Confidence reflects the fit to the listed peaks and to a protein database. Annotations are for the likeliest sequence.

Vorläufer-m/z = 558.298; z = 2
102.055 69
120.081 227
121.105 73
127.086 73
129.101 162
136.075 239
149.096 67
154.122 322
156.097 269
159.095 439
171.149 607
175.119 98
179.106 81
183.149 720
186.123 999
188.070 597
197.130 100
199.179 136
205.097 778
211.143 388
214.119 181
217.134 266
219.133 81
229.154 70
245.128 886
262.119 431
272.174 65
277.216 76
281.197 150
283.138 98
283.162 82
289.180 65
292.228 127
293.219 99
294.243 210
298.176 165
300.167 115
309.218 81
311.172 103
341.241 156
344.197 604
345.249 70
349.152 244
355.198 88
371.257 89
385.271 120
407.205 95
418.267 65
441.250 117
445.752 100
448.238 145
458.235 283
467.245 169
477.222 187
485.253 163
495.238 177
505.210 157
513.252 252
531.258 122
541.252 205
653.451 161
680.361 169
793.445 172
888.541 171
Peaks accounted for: 205.097: y1 +W; 262.119: y2 +G; 349.152: y3 +S; 214.119: b2 +NV; 311.172: b3 +P; 458.235: b4 +F; 186.123: a2; 298.176: PIS internal; 344.197: VPF internal; 355.198: PISG internal; 441.250: PFVP internal; 120.081: F immonium
Shortlist:
* NVPFVPISGW - very high, 99%
Modified residues: none
Formula: C55H78N12O13
Calculated mass: 1114.5811 Da
Matched intensity: 30%
Bonds covered: 6 of 9
Observed mass: 1114.581 Da
Termini: one end was not made by the enzyme
Order taken from the database: N1-V2, V5-I7

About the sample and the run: Proteolysis: trypsin.